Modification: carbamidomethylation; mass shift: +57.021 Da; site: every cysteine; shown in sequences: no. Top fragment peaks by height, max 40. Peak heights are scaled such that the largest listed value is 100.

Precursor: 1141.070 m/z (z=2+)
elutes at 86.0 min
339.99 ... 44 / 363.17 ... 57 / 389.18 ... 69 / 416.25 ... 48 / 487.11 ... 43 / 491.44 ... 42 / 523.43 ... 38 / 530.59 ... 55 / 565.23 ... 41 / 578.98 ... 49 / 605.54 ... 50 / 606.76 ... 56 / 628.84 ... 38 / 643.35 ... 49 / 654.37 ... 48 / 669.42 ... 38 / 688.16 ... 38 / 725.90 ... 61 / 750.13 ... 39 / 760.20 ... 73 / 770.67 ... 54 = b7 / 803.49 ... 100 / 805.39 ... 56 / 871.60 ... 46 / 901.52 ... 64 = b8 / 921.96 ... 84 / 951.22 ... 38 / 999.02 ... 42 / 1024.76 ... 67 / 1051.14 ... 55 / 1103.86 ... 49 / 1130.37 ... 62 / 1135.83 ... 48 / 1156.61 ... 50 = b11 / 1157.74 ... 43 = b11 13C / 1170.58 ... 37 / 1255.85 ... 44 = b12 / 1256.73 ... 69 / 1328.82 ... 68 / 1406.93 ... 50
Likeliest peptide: VFRAPAQMAALVQYAQTADTE (prob. 0.60)
Neutral mass: 2280.125 Da

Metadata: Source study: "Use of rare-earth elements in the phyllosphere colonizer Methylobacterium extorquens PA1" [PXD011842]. The sample was sourced from Methylorubrum extorquens PA1. The sample: strain: PA1; material: bacterial cells; setting: in planta (Arabidopsis thaliana phyllosphere). Digestion: trypsin. Instrument: Orbitrap Fusion, HCD. Fragment tolerance: 0.5 m/z.